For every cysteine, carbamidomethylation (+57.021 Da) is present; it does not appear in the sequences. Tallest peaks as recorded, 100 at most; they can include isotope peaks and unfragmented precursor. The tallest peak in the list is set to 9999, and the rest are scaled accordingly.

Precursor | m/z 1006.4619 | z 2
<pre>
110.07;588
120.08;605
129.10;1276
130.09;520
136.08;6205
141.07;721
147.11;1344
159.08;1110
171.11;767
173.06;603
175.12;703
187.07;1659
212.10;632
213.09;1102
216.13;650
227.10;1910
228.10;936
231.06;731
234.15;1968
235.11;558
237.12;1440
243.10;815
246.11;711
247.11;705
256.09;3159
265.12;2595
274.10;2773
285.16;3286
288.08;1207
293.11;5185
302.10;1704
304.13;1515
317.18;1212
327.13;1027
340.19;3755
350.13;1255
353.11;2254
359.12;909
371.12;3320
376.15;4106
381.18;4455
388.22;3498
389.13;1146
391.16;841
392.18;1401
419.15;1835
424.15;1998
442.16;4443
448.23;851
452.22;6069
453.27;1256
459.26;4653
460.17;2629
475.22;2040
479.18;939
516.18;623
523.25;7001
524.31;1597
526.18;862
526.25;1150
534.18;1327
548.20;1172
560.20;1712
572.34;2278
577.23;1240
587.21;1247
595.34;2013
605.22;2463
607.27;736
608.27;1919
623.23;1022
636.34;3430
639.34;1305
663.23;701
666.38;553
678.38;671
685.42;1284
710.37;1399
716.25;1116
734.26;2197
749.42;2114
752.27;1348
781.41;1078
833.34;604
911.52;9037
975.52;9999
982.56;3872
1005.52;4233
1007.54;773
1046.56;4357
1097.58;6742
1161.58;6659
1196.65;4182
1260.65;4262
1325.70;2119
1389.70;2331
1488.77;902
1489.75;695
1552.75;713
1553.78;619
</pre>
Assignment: ADDGTYEVDAPELLAAM(ox)SK
P(correct): 99%
Modified residues: oxidation on M17 | Elemental formula: C85H134N20O34S | Error: +0.0 ppm | Explained intensity: 71% | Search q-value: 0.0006 | Protein match: Uncharacterized protein LOC118280922 isoform X4 (LOC118280922, A0A9R0F1B4) | Location: 1112-1130 | Taxon: Spodoptera frugiperda | Residues the ladder does not order: A1-D2, P11-E12
Ions assigned: 129.10 -> y1-H2O | 130.09 -> y1-NH3 | 136.08 -> imm(Y) | 147.11 -> y1 | 159.08 -> a2 | 173.06 -> internal-DG | 187.07 -> b2 | 216.13 -> y2-H2O | 227.10 -> internal-PE | 231.06 -> internal-DD | 234.15 -> y2 | 237.12 -> internal-TY-CO | 247.11 -> internal-TY-H2O | 265.12 -> internal-TY | 274.10 -> a3 | 288.08 -> internal-DDG | 293.11 -> internal-YE | 302.10 -> b3 | 317.18 -> y3-CH4SO | 340.19 -> internal-PEL | 359.12 -> b4 | 381.18 -> y3 | 388.22 -> y4-CH4SO | 389.13 -> internal-DDGT | 392.18 -> internal-YEV | 442.16 -> b5-H2O | 452.22 -> y4 | 453.27 -> internal-PELL | 459.26 -> y5-CH4SO | 460.17 -> b5 | 523.25 -> y5 | 524.31 -> internal-PELLA | 572.34 -> y6-CH4SO | 595.34 -> internal-PELLAA | 605.22 -> b6-H2O | 623.23 -> b6 | 636.34 -> y6 | 685.42 -> y7-CH4SO | 734.26 -> b7-H2O | 749.42 -> y7 | 752.27 -> b7 | 833.34 -> b8-H2O | 911.52 -> y9-CH4SO | 975.52 -> y9 | 982.56 -> y10-CH4SO | 1046.56 -> y10 | 1097.58 -> y11-CH4SO | 1161.58 -> y11 | 1196.65 -> y12-CH4SO | 1260.65 -> y12 | 1325.70 -> y13-CH4SO | 1389.70 -> y13 | 1488.77 -> y14-CH4SO | 1552.75 -> y14

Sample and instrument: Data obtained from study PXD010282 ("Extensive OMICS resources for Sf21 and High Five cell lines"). The study's record names Spodoptera frugiperda and Trichoplusia ni. Experimental condition: strain: Sf21; material: cells; extract: tryptic peptides, high pH reversed-phase prefractionated; method: MaxQuant Andromeda peak list, HCD FTMS. Proteolytic enzyme: trypsin. These are deconvoluted peaks, so an ion of higher charge, the precursor included, can appear at its 1+ m/z.